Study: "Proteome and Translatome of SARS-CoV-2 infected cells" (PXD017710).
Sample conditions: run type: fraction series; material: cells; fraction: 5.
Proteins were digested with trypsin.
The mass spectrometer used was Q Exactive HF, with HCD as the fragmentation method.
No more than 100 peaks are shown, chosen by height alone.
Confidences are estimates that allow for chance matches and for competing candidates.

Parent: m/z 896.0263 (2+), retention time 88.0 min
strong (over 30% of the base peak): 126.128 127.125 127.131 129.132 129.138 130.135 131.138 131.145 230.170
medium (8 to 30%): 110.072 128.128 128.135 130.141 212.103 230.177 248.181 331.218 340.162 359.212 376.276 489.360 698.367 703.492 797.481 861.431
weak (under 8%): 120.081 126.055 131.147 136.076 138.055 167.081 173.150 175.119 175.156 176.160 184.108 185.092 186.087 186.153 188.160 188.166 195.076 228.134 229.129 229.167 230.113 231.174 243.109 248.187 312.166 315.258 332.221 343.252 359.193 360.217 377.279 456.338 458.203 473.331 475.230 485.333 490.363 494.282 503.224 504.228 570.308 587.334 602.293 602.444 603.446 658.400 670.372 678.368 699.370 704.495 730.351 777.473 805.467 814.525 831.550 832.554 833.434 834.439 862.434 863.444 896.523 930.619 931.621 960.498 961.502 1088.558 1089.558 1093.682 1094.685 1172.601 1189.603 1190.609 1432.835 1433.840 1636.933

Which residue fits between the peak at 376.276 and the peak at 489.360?
Subtraction gives 113.084, which matches the residue mass of leucine or isoleucine (L/I) (113.084).

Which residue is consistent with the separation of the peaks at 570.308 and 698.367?
Between the peaks lies a gap of 128.059, matching glutamine (Q), for which the residue mass is 128.059.

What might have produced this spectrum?
[+229.1629]-EPNQYVQTILK[+229.1629] - very strong

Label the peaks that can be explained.
* 126.128 = reporter
* 127.125 = reporter
* 127.131 = reporter
* 128.128 = reporter
* 128.135 = reporter
* 129.132 = reporter
* 129.138 = reporter
* 130.135 = reporter
* 130.141 = reporter
* 131.138 = reporter
* 131.145 = reporter
* 131.147 = reporter
* 136.076 = Imm-Y
* 230.170 = cleaved tag
* 231.174 = cleaved tag M+1
* 331.218 = a1
* 332.221 = a1 M+1
* 340.162 = int. PNQ
* 359.212 = b1
* 360.217 = b1 M+1
* 376.276 = y1
* 377.279 = y1 M+1
* 489.360 = y2
* 490.363 = y2 M+1
* 503.224 = int. PNQY
* 504.228 = int. PNQY M+1
* 570.308 = b3
* 602.293 = int. PNQYV
* 602.444 = y3
* 603.446 = y3 M+1
* 670.372 = a4
* 698.367 = b4
* 699.370 = b4 M+1
* 703.492 = y4
* 704.495 = y4 M+1
* 730.351 = int. PNQYVQ
* 814.525 = y5-NH3
* 831.550 = y5
* 832.554 = y5 M+1
* 833.434 = a5
* 834.439 = a5 M+1
* 861.431 = b5
* 862.434 = b5 M+1
* 863.444 = b5 M+2
* 930.619 = y6
* 931.621 = y6 M+1
* 960.498 = b6
* 961.502 = b6 M+1
* 1088.558 = b7
* 1089.558 = b7 M+1
* 1093.682 = y7
* 1094.685 = y7 M+1
* 1189.603 = b8
* 1432.835 = y10